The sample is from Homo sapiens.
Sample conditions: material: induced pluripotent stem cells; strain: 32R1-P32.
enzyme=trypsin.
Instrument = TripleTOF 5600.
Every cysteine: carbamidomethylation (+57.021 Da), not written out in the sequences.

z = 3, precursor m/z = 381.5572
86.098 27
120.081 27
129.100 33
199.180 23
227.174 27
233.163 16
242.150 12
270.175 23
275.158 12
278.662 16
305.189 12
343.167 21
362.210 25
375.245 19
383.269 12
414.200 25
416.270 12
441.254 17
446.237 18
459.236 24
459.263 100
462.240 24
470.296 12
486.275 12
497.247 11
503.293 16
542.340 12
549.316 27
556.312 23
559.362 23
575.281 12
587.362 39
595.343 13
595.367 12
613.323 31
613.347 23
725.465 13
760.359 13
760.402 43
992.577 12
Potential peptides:
  GVLLFGPPGTGK [90%]
Modified residues: none
Molecular formula: C54H87N13O14
Error: +0.2 ppm
Share of listed intensity explained: 49%
Cleavages seen: 6 of 11
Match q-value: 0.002
Annotated peaks: 305.19 [y3 +TGK], 362.21 [y4 +G], 459.26 [y5 +P], 556.31 [y6 +P], 278.66 [y6(2+)], 613.32 [y7 +G], 760.40 [y8 +F], 383.27 [b4], 587.36 [b6 +FG], 441.25 [y5-H2O], 129.10 [a2], 559.36 [a6], 86.10 [Imm-L/I], 120.08 [Imm-F]